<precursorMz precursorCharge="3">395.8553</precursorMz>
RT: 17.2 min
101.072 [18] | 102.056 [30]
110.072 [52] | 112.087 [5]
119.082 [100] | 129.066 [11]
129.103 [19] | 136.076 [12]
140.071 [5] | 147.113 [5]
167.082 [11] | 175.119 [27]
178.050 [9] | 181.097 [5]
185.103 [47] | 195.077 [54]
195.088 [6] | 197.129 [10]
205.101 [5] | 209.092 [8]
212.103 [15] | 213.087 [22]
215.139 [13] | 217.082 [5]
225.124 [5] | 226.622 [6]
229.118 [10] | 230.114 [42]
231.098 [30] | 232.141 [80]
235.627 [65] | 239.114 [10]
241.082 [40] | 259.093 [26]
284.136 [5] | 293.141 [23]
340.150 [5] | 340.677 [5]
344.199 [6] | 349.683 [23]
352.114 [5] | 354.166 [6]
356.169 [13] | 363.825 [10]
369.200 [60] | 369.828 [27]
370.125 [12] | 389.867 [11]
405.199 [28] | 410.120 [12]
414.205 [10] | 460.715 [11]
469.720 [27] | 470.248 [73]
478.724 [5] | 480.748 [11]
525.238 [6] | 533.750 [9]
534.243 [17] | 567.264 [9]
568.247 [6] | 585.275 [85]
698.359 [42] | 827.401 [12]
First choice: TQEELDTHGR (very high, 99%)
Elemental formula: C47H76N16O20
Precursor mass error: +1.6 ppm
Explained intensity: 71%
Neutral mass: 1184.544 Da
Fragment matches:
imm. Q: 101.072
imm. E: 102.056
imm. H: 110.072
imm. R-NH3: 112.087
y1+: 175.119
y3++: 185.103
int. HG: 195.088
b2-H2O+: 212.103
b2-NH3+: 213.087
int. DT: 217.082
y4-H2O++: 226.622
int. LD: 229.118
b2+: 230.114
int. EE-CO: 231.098
y2+: 232.141
y4++: 235.627
int. TH: 239.114
int. EE-H2O: 241.082
int. EE: 259.093
y5-H2O++: 284.136
y5++: 293.141
y6-H2O++: 340.677
y6++: 349.683
y3+: 369.200
y7-H2O++: 405.199
y7++: 414.205
y8-H2O++: 469.720
y4+: 470.248
y8++: 478.724
y9-H2O++: 533.750
y9-NH3++: 534.243
y5-H2O+: 567.264
y5-NH3+: 568.247
y5+: 585.275
y6+: 698.359
y7+: 827.401

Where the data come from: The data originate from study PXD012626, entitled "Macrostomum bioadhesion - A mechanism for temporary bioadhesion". In terms of species, the sample is from Macrostomum lignano. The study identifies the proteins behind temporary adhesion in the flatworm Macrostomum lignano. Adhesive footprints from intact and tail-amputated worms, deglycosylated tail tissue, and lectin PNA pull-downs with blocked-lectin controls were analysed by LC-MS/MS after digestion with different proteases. Conditions of this sample: strain: DV1; material: tail tissue; extract: deglycosylated. The peptides result from digestion with trypsin. Run on Q Exactive, fragmented with HCD.